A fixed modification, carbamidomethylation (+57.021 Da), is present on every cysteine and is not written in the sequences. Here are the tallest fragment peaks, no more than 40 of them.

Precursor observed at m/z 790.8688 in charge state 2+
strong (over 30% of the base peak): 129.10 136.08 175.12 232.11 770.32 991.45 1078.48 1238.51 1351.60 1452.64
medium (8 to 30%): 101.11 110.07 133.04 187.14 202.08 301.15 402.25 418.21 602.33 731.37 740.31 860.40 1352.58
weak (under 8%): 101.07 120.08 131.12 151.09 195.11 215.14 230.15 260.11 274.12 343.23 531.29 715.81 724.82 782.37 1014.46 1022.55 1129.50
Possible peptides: {"KTLCSMEEAINER": "99%"}
Modified residues: only the fixed ones | Formula: C63H109N19O24S2 | Theoretical neutral mass: 1579.7334 Da | Precursor mass error: -6.6 ppm | Matched intensity: 55% | Protein match: Resistin (RETN, Q9HD89) | Residues: 19-31 | Neutral mass: 1579.723 Da | Peptide ends: one end was not made by the enzyme | Order not fixed by the main ion series: N11-E12
Fragment ions: 101.11 is a1 | 133.04 is C(cam) immonium | 175.12 is y1 | 187.14 is internal-TL-28 | 215.14 is internal-TL | 230.15 is b2 | 274.12 is internal-LC | 343.23 is b3 | 418.21 is y3 | 531.29 is y4 | 602.33 is y5 | 731.37 is y6 | 782.37 is p-17(2+) | 860.40 is y7 | 991.45 is y8 | 1078.48 is y9 | 1238.51 is y10 | 1351.60 is y11 | 1452.64 is y12

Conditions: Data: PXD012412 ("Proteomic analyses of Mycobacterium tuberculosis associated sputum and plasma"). The study's record names Mycobacterium tuberculosis and Homo sapiens. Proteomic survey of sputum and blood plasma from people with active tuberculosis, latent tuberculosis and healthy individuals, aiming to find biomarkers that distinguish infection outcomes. Sample details: extract: FASP tryptic digest. Proteolytic enzyme: trypsin. Acquisition: HCD on Q Exactive.